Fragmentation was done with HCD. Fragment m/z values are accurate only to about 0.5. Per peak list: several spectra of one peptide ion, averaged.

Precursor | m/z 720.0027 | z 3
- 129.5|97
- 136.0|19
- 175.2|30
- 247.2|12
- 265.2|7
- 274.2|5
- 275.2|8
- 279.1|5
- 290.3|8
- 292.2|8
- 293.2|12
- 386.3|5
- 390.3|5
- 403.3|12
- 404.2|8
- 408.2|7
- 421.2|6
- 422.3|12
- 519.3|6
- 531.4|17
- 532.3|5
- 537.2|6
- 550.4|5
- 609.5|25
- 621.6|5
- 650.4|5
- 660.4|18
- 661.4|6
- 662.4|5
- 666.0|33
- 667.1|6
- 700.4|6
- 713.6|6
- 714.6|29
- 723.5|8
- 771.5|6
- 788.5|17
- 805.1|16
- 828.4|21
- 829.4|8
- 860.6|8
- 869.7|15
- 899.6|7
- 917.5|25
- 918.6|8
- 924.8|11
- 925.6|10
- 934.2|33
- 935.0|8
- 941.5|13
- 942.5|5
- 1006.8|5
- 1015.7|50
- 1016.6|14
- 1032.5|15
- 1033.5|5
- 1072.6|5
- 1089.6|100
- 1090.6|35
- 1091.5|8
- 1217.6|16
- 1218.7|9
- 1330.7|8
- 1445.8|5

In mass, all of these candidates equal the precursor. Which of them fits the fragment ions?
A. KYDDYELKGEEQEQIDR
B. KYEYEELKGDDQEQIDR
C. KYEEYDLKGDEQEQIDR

Chosen: C (KYEEYDLKGDEQEQIDR). Ion types: b and y; matched: 12 for A, 15 for B and 28 for C.

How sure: 0.99
Marked peaks:
136.0	imm Y
175.2	y1
274.2	b2-H2O
275.2	b2-NH3
290.3	y2
292.2	b2
386.3	y3-NH3
403.3	y3
421.2	b3
531.4	y4
550.4	b4
609.5	y10++
621.6	b10++
660.4	y5
661.4	y5 isotope
666.0	y11++
723.5	y12++
771.5	y6-NH3
788.5	y6
805.1	y13++
828.4	b6
829.4	b6 isotope
860.6	y14-H2O++
869.7	y14++ or b14-H2O++
899.6	y7-H2O
917.5	y7
918.6	y7 isotope
934.2	y15++
941.5	b7
942.5	b7 isotope
1015.7	y16++
1032.5	y8
1033.5	y8 isotope
1072.6	y9-NH3
1089.6	y9
1090.6	y9 isotope
1217.6	y10
1218.7	y10 isotope
1330.7	y11
1445.8	y12